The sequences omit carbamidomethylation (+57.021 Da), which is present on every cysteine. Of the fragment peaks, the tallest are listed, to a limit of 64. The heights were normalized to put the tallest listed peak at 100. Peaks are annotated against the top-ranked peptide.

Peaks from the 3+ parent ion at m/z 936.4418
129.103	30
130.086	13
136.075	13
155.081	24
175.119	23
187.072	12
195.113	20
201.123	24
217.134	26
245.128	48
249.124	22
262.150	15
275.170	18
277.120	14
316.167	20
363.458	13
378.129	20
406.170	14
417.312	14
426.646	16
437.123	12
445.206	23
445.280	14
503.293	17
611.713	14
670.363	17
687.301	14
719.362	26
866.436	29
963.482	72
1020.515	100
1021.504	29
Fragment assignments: 175.119 = y1, 262.150 = y2, 503.293 = y4, 719.362 = y6, 866.436 = y7, 963.482 = y8, 1020.515 = y9, 277.120 = b2, 245.128 = y2-NH3, 406.170 = b3-H2O, 249.124 = a2, 155.081 = internal-GP, 316.167 = internal-PFA, 378.129 = internal-FDD, 445.206 = internal-PFAE
Assignment: EFFGSGDPFAELFDDLGPFSELQSR
ID confidence: 0.90
Mods: none
Molecular formula: C129H179N29O42
Calculated mass: 2806.2762 Da
Mass error: +9.7 ppm
Backbone bonds with an ion: 8 of 24
From protein: J domain-containing protein (DNAJB2, A0ABI8A3M4)
Residues: 105-129
Protein's organism: Felis catus
Precursor neutral mass: 2806.304 Da
Order not fixed by the main ion series: E1-F2, F3-L16, S20-E21, L22-Q23

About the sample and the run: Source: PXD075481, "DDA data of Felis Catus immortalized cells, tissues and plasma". Taxonomy: Felis catus. Sample details: material: brain tissue; health: healthy. Peptides were generated by digestion with trypsin. Recorded with HCD fragmentation (instrument: Q Exactive HF).